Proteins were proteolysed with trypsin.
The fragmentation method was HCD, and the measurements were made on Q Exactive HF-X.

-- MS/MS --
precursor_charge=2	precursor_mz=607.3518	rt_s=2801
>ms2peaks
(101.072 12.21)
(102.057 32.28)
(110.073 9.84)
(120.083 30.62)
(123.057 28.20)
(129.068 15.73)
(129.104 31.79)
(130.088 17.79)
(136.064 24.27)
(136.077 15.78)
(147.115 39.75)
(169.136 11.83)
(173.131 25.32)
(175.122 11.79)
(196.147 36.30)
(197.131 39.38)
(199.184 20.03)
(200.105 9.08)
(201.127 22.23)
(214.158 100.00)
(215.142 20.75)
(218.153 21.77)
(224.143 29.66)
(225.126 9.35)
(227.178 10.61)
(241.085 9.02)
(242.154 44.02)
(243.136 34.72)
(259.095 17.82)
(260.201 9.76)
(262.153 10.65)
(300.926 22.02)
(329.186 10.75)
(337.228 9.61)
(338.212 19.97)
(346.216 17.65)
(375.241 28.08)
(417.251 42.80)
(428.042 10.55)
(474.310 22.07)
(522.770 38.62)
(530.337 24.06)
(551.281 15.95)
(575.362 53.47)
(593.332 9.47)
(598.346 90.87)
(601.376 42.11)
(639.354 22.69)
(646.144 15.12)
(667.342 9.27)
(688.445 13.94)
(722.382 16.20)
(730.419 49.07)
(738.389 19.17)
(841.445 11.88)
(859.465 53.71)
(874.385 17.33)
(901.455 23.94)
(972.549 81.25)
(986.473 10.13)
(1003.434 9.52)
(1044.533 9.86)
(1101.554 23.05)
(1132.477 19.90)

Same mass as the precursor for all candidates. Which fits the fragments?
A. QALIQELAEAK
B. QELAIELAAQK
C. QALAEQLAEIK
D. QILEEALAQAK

Option D: QILEEALAQAK. Matched b and y ions stand at 3 for A, 3 for B, 3 for C and 9 for D.

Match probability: 0.99
Fragment ions:
147.12,y1
218.15,y2
346.22,y3
417.25,y4
530.34,y5
601.38,y6
730.42,y7
859.47,y8
972.55,y9
242.15,b2
129.10,y1-H2O
130.09,y1-NH3
201.13,y2-NH3
329.19,y3-NH3
224.14,b2-H2O
225.13,b2-NH3
337.23,b3-H2O
338.21,b3-NH3
667.34,b6-NH3
101.07,a1
214.16,a2
598.35,precursor-H2O^2+
199.18,IL-CO internal
200.11,AQ internal
215.14,LE-CO internal
227.18,IL internal
241.09,EE-H2O internal
243.14,LE internal
259.10,EE internal
102.06,immonium E
Probably mixed in: KGDELDSEEELTVLSR, 3+, precursor 607.31. Ions: y1 175.12, y2 262.15, y3 375.24, y4 474.31, y5 575.36, y6 688.45, b8 874.39, b9 1003.43, b10 1132.48